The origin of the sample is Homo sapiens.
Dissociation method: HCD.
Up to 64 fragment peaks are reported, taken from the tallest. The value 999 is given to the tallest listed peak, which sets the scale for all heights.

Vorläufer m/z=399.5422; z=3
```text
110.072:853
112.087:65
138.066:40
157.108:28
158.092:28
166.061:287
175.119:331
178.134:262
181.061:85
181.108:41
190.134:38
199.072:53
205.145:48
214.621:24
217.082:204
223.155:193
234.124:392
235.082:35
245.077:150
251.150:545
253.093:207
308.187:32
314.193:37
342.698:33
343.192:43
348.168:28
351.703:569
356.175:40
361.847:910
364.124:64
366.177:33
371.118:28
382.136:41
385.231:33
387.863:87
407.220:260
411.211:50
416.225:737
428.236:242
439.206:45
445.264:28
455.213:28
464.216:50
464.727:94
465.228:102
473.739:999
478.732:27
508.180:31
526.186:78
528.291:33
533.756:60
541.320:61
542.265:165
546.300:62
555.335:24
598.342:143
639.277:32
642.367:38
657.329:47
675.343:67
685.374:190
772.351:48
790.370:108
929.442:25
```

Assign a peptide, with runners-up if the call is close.
LHDESGLNRR (secure)

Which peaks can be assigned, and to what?
110.072 imm H | 112.087 imm R-17 | 157.108 y(1)-18 | 158.092 y(1)-17 | 175.119 y(1) | 199.072 int ES-18 | 214.621 y(3)-17^2+ | 217.082 int ES | 223.155 a(2) | 245.077 int DE | 251.150 b(2) | 253.093 int HD | 308.187 y(5)^2+ | 314.193 y(2)-17 | 342.698 y(6)-18^2+ | 343.192 y(6)-17^2+ | 348.168 b(3)-18 | 351.703 y(6)^2+ | 361.847 y(9)^3+ | 364.124 int HDE-18 | 366.177 b(3) | 382.136 int HDE | 407.220 y(7)-18^2+ | 416.225 y(7)^2+ | 428.236 y(3)-17 | 445.264 y(3) | 465.228 y(8)-17^2+ | 473.739 y(8)^2+ | 533.756 y(9)-17^2+ | 541.320 y(4)-17 | 542.265 y(9)^2+ | 598.342 y(5)-17 | 639.277 b(6) | 685.374 y(6)-17 | 929.442 y(8)-17